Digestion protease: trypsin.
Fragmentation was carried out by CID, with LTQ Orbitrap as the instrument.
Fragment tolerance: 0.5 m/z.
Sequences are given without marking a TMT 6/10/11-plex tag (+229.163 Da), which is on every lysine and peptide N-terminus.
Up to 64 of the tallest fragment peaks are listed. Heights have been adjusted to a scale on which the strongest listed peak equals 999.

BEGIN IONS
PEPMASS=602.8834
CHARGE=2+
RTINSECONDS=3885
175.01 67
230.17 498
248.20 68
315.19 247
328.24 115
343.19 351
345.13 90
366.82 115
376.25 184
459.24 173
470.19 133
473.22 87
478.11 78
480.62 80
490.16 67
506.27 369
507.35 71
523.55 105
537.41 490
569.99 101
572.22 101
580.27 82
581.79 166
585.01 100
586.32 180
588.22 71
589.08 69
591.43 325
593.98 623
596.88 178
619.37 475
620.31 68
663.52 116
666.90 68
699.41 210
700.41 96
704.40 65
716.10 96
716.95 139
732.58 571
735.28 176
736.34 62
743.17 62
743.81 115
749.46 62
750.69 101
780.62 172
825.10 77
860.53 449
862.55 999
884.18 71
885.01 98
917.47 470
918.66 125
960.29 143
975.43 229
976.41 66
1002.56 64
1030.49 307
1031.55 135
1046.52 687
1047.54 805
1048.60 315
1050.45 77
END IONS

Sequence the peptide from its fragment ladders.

Charge 2+ and m/z 602.8834 put the neutral mass of the precursor at 1203.752 Da.

y ions in order from the C-terminus, measured from water plus a proton (19.018):
y1 175.01: +155.99 = R
y3 345.13: +170.12 = a gap consistent with A + V, or G + L/I
y4 473.22: +128.09 = Q
y5 586.32: +113.10 = L/I
y6 699.41: +113.09 = L/I
y7 862.55: +163.14 = Y
From the end of the y ladder to the whole peptide (MH+): 342.21 = L/I with the terminal +229.16

b series, reading in from the N-terminus, initial value a proton (1.007):
b1 343.19: +342.18 = L/I with the terminal +229.16
b2 506.27: +163.08 = Y
b3 619.37: +113.10 = L/I
b4 732.58: +113.21 = L/I
b5 860.53: +127.95 = Q
b6 917.47: +56.94 = G
b7 1030.49: +113.02 = L/I
Going from the last b ion to the whole peptide (MH+ minus water): 156.26 = R

LYLLQGIR is the matched peptide, and its calculated mass is 1203.754 Da. Note that the steps do not separate L from I.

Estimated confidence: 99%
Fragment assignments: y1 = 175.01, y3 = 345.13, y4 = 473.22, y5 = 586.32, y6 = 699.41, y7 = 862.55, b1 = 343.19, b2 = 506.27, b3 = 619.37, b4 = 732.58, b5 = 860.53, b6 = 917.47, b7 = 1030.49, y3-NH3 = 328.24, a1 = 315.19, a3 = 591.43, a4 = 704.40, a7 = 1002.56, precursor-H2O++ = 593.98, b2 13C = 507.35, b3 13C = 620.31, y6 13C = 700.41, b6 13C = 918.66, b7 13C = 1031.55